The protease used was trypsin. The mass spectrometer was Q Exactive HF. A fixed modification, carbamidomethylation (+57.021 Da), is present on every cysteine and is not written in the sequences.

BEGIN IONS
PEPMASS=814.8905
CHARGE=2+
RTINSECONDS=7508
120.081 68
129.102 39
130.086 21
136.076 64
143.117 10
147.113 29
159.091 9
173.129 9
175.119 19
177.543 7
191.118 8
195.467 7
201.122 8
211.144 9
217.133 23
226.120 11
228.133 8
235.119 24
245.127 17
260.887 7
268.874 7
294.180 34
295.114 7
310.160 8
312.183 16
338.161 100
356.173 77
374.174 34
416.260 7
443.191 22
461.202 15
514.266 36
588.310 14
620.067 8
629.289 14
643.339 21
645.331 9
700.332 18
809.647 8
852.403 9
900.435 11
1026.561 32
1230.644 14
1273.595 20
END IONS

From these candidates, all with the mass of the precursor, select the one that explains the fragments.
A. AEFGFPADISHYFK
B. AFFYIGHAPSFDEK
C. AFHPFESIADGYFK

C, i.e. AFHPFESIADGYFK.

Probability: 0.99
What each peak is:
mz,ion
120.08,immonium F
129.10,y1-H2O
130.09,y1-NH3
136.08,immonium Y
147.11,y1
173.13,internal SI-CO
191.12,a2
201.12,internal SI
217.13,internal PF-CO
235.12,internal HP
245.13,internal PF
294.18,y2
338.16,b3-H2O
356.17,b3
461.20,internal PFES
514.27,y4
629.29,y5
700.33,y6
900.44,y8
1273.60,y11